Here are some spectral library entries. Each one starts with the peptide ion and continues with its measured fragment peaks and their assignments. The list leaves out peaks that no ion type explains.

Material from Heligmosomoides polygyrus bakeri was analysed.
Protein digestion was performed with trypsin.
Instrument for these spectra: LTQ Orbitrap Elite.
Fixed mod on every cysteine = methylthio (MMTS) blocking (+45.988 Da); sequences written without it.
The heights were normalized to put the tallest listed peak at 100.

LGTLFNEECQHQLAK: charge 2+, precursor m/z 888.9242
120.080(8) immonium F
147.112(18) y1
187.143(11) internal TL-CO
215.138(9) internal TL
218.150(37) y2
254.150(53) b3-H2O
272.160(100) b3
331.234(27) y3
357.250(30) a4
367.234(28) b4-H2O
385.244(18) b4
419.229(17) internal GTLF
459.294(29) y4
514.303(14) b5-H2O
532.315(10) b5
596.352(28) y5
623.272(14) y10++
629.334(7) b6-NH3
688.295(6) y11-NH3++
696.806(50) y11++
744.836(7) y12-NH3++
753.348(39) y12++
775.403(6) b7
794.865(12) y13-H2O++
803.872(25) y13++
823.374(12) y14-H2O++
832.383(30) y14++
873.408(32) y7
879.915(68) parent-H2O++
1002.450(40) y8
1113.479(7) y9-H2O
1131.492(38) y9
1228.511(12) y10-NH3
1245.534(89) y10
1318.563(8) b11
1375.572(9) y11-NH3
1392.603(77) y11
1446.615(10) b12
1505.690(7) y12
1559.705(7) b13
How sure: very strong

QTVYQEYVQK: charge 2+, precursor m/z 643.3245
101.071(12) a1
130.086(7) y1-NH3
136.075(60) immonium Y
202.118(14) a2
212.103(25) b2-H2O
228.134(4) internal VQ
230.113(25) b2
235.144(7) internal VY-CO
263.138(4) internal VY
292.130(17) internal YQ
311.170(19) b3-H2O
329.182(8) b3
374.236(19) y3
388.700(3) y6-H2O++
391.195(6) internal VYQ
397.705(2) y6++
421.172(11) internal YQE
470.725(8) y7-NH3++
475.219(9) b4-NH3
479.238(11) y7++
492.246(4) b4
520.238(7) internal VYQE
537.304(20) y4
584.235(5) internal YQEY
634.320(100) parent-H2O++
648.336(4) y5-H2O
666.347(33) y5
731.333(14) b6-H2O
777.380(19) y6-NH3
794.406(37) y6
894.400(15) b7-H2O
940.443(6) y7-NH3
957.468(61) y7
993.468(13) b8-H2O
1056.537(30) y8
1121.525(6) b9-H2O
1157.583(8) y9
How sure: very strong

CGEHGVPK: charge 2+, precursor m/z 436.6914
102.054(6) immonium E
110.071(12) immonium H
122.009(13) a1
129.101(29) y1-H2O
147.111(28) y1
195.088(5) internal HG
207.025(11) b2
226.153(26) y2-H2O
244.165(100) y2
267.109(2) internal EH
269.161(19) y5++
294.156(16) internal HGV
324.677(5) y6-H2O++
333.682(7) y6++
336.068(3) b3
343.233(3) y3
362.193(30) y7++
400.257(16) y4
423.199(5) internal EHGV
428.177(25) parent-NH3++
445.132(8) a4
473.128(10) b4
502.157(4) a5
530.149(39) b5
537.314(18) y5
601.224(27) a6
629.217(80) b6
666.358(6) y6
723.379(12) y7
726.270(6) b7
How sure: very strong

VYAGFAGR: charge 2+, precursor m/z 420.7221
120.080(2) immonium F
136.075(47) immonium Y
158.092(1) y1-NH3
175.119(3) y1
215.117(1) y2-NH3
232.140(2) y2
235.142(63) a2
263.139(19) b2
276.134(3) internal AGF
286.151(3) y3-NH3
292.129(1) internal YAG
303.178(4) y3
334.177(2) b3
347.172(1) internal AGFA
450.247(4) y4
507.268(30) y5
561.280(2) y6-NH3
578.305(100) y6
741.369(26) y7
How sure: very strong